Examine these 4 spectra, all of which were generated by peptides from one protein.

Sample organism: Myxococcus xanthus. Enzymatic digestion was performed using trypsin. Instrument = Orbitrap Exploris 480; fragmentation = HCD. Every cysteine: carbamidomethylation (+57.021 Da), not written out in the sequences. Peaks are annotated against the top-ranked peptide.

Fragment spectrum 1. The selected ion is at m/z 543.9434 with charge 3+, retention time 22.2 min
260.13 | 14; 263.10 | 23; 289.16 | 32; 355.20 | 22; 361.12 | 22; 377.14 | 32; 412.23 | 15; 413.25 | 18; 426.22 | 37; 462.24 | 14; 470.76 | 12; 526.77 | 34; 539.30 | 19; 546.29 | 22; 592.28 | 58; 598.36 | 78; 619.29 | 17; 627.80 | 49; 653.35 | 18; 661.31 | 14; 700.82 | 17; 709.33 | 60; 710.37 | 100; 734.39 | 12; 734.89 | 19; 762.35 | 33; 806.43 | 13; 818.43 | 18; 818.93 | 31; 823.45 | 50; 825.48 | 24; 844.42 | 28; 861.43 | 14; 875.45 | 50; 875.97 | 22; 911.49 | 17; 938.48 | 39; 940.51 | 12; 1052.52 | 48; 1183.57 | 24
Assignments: 710.37 y6 | 709.33 y12++ | 592.28 y10++ | 823.45 y7 | 627.80 y11++ | 1052.52 y9 | 938.48 y8 | 426.22 y3 | 526.77 y9++ | 289.16 y2 | 1183.57 y10 | 361.12 int. MND | 539.30 y4 | 653.35 y5 | 619.29 y11-NH3++ | 700.82 y12-NH3++ | 412.23 y7++ | 806.43 y7-NH3
Potential peptides:
1. VLYAMNDLGNLHNR (99%)

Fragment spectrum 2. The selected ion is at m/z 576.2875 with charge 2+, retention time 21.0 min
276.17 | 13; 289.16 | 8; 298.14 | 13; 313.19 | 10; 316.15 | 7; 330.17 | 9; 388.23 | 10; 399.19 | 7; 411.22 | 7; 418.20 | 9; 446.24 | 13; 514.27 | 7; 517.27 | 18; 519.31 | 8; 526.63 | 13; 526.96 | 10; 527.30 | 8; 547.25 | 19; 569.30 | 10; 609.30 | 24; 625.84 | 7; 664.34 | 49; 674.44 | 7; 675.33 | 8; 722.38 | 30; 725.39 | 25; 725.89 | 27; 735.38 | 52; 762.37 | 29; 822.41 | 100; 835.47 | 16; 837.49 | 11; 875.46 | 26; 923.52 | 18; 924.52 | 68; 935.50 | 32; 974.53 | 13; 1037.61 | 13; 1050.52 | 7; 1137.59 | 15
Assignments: 822.41 y7 | 735.38 y6 | 664.34 y5 | 935.50 y8 | 517.27 y4 | 298.14 int. DLS-H2O | 388.23 y3 | 330.17 b3 | 399.19 b4-H2O | 316.15 int. DLS | 1050.52 y9
Potential peptides:
1. TDLSAFENVR (99%)
Looks chimeric with: FKAQIYVLSKEEGGR/3 at m/z 575.65, with 276.17 b2 | 289.16 y3 | 418.20 y4 | 547.25 y5 | 762.37 y7 | 875.46 y8 | 974.53 y9 | 1137.59 y10

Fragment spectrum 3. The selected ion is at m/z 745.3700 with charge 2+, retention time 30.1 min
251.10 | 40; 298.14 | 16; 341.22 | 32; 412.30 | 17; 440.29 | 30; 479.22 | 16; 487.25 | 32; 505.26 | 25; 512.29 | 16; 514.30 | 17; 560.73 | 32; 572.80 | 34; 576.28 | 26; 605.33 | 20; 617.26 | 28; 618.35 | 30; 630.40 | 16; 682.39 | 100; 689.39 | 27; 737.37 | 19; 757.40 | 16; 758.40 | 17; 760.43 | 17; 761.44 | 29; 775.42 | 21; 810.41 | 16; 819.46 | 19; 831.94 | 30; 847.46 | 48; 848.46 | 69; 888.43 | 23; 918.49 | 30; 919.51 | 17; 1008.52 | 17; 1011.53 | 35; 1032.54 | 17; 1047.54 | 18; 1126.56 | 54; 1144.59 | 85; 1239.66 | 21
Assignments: 848.46 y8 | 1126.56 y10 | 251.10 b2 | 1011.53 y9 | 761.44 y7 | 1239.66 y11 | 630.40 y6 | 479.22 b4
Potential peptides:
1. SYLDYSMSVIVGR (99%)

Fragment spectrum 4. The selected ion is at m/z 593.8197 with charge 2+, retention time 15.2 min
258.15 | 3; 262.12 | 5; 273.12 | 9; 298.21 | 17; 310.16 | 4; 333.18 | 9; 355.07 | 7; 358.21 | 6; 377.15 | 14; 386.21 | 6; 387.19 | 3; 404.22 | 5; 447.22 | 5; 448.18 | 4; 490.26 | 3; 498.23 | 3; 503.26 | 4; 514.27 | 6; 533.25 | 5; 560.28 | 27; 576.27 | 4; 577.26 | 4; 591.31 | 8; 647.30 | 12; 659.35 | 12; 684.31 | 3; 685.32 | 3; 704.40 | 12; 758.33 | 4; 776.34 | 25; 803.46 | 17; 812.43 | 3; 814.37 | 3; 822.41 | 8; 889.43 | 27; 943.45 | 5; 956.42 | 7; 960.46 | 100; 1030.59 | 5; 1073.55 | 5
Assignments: 960.46 y8 | 889.43 y7 | 776.34 y6 | 298.21 b3 | 647.30 y5 | 386.21 y3-H2O | 1073.55 y9 | 404.22 y3 | 943.45 y8-NH3 | 533.25 y4 | 758.33 y6-H2O | 387.19 y3-NH3 | 258.15 y2-H2O
Potential peptides:
1. LIALENEQEK (99%)

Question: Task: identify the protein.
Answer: DNA gyrase subunit A (gyrA, A0A7Y4MRZ6).

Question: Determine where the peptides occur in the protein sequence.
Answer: SYLDYSMSVIVGR (51-63), VLYAMNDLGNLHNR (79-92), TDLSAFENVR (704-713), LIALENEQEK (870-879).

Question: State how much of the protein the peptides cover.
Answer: Coverage: 47 of 957 residues, 5%.